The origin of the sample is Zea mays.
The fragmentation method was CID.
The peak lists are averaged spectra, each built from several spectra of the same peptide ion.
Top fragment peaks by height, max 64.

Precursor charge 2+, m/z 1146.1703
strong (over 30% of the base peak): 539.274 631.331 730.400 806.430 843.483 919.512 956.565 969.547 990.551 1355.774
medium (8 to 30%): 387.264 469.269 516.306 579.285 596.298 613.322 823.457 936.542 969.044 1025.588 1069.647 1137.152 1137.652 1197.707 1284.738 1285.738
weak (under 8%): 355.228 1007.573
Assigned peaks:
mz,ion
631.331,y5
843.483,y7
730.400,y6
919.512,b9-NH3
806.430,b8-NH3
539.274,b5-NH3
990.551,b10-NH3
1355.774,y12
969.547,y18++ 13C
956.565,y8
1137.652,prec-NH3++
596.298,b6-NH3
516.306,y4
1069.647,y9
1285.738,y11 13C
1284.738,y11
936.542,b9
1025.588,y19++
969.044,y18++
1137.152,prec-H2O++
823.457,b8
613.322,b6
469.269,b4
387.264,y3
1197.707,y10
1007.573,b10
355.228,b3
Best hit: QIINSGPIIASQLLLVDEVIR, probability 99%
Theoretical neutral mass: 2290.3260 Da; Explained intensity: 98%; Cleavages seen: 15 of 20